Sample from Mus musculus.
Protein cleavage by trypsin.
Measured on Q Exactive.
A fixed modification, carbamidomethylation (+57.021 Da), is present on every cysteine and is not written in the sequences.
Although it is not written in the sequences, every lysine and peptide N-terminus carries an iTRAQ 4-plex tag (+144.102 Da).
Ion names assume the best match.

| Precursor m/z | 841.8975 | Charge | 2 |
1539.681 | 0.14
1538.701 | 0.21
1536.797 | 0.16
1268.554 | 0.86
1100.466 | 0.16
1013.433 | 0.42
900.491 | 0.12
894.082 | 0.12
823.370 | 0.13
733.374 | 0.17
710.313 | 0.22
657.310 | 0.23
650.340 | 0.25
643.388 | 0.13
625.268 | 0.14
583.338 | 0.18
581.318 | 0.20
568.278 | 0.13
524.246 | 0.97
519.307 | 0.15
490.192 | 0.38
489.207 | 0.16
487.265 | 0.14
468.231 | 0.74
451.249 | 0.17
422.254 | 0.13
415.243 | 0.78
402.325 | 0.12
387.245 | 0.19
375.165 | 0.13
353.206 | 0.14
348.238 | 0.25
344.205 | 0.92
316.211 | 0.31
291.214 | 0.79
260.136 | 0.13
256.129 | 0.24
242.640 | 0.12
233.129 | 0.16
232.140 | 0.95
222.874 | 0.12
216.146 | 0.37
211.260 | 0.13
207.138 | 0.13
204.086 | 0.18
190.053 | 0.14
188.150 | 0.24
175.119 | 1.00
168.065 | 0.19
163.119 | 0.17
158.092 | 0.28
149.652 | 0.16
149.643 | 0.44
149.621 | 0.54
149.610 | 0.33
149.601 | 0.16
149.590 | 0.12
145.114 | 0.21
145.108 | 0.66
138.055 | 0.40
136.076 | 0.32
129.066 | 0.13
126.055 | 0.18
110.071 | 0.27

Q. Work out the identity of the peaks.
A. y1 at 175.119 | y2 at 232.140 | y4 at 524.246 | y8 at 1013.433 | y9 at 1100.466 | y11 at 1268.554 | b1 at 216.146 | b2 at 344.205 | b3 at 415.243 | b5 at 583.338 | y1-NH3 at 158.092 | a1 at 188.150 | a2 at 316.211 | a3 at 387.245 | PAS internal at 256.129 | PYN internal at 375.165 | PYND internal at 490.192 | imm. Y at 136.076 | whole tag at 145.108

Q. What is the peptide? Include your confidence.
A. AQAPASPYNDYEGR (prob. 99%)

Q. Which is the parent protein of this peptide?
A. Retinoic acid-induced protein 3 (Gprc5a, Q8BHL4), residues 339 to 352.

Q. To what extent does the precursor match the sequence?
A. m/z calculated: 841.8982. Resulting error: -0.8 ppm.

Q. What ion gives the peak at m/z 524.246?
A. The peak at m/z 524.246 belongs to y4, i.e. the last 4 residues (YEGR), charge 1+.